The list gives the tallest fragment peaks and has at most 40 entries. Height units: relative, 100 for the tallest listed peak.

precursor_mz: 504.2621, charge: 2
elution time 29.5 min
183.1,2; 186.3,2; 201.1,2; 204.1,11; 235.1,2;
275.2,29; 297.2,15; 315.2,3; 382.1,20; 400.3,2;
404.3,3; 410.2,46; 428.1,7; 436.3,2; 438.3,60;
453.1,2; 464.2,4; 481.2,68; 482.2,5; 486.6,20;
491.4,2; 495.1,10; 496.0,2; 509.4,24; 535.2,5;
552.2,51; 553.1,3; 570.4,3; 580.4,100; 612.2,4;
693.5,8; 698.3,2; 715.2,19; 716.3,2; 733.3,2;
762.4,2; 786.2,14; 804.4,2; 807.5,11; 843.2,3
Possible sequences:
- EANLAAYAGK (99%)
Modified residues: none
Formula: C44H70N12O15
Cleavages seen: 7 of 9
Precursor neutral mass: 1006.510 Da
Peak identities: {"204.1": "y2", "275.2": "y3", "297.2": "b3-H2O", "315.2": "b3", "404.3": "y8²⁺", "410.2": "b4-H2O", "428.1": "b4", "438.3": "y4", "495.1": "prec-H2O²⁺", "509.4": "y5", "570.4": "b6", "580.4": "y6", "693.5": "y7", "804.4": "b8", "807.5": "y8"}

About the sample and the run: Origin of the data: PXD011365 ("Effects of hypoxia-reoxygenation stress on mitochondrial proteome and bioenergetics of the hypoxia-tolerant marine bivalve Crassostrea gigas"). Sample origin: Magallana gigas. The protease used was trypsin. The peptide ions were fragmented by CID. Low-resolution MS/MS; allow 0.5 m/z on fragment masses.